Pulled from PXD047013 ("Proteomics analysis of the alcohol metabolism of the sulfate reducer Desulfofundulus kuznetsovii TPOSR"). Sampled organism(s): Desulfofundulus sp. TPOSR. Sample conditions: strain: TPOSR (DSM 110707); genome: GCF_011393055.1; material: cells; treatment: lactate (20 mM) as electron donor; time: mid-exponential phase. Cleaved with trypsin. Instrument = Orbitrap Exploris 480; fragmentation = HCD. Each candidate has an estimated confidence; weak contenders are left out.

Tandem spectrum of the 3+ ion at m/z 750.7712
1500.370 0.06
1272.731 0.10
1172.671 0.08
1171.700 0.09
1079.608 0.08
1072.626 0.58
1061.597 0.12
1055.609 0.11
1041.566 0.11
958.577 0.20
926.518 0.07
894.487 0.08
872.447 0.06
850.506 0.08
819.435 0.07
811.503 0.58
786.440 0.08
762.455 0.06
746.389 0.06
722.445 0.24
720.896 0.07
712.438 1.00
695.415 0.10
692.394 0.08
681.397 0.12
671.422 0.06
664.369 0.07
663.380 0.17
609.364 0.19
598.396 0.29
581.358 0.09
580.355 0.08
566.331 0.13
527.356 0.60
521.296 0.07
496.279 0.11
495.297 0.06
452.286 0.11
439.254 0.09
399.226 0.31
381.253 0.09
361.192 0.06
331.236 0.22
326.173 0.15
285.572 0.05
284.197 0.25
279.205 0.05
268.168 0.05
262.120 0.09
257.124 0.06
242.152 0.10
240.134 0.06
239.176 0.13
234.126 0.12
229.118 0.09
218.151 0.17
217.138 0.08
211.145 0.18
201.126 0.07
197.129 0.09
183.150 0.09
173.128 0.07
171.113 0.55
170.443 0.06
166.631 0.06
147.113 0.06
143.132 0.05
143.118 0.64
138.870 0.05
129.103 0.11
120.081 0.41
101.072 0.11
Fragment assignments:
- immonium Q, 101.072
- immonium F, 120.081
- y1-H2O, 129.103
- a2, 143.118
- y1, 147.113
- b2, 171.113
- int. PI-CO, 183.150
- int. PV, 197.129
- y2-NH3, 201.126
- int. PI, 211.145
- y2, 218.151
- int. LD, 229.118
- int. NF-CO, 234.126
- int. LQ, 242.152
- int. QQ, 257.124
- int. NF, 262.120
- int. APV, 268.168
- b3, 284.197
- int. LDP, 326.173
- y3, 331.236
- int. VNF, 361.192
- int. APVL, 381.253
- b4, 399.226
- int. LLDP, 439.254
- int. PILQ, 452.286
- b5, 496.279
- y5, 527.356
- y6-NH3, 581.358
- y6, 598.396
- b6, 609.364
- int. PILQQT, 681.397
- y13-NH3^2, 692.394
- y7-NH3, 695.415
- y7, 712.438
- b7, 722.445
- y8, 811.503
- b8, 850.506
- y9, 958.577
- y10-NH3, 1055.609
- b10-H2O, 1061.597
- y10, 1072.626
- b10, 1079.608
- y11, 1171.700
- y12, 1272.731
Match: GLLDPILQQTVNFVNAPVLAK, probability 99%
Theoretical neutral mass: 2249.2784 Da
Bond coverage: 18 of 20
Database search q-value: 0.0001
Order not fixed by the main ion series: G1-L2, P17-V18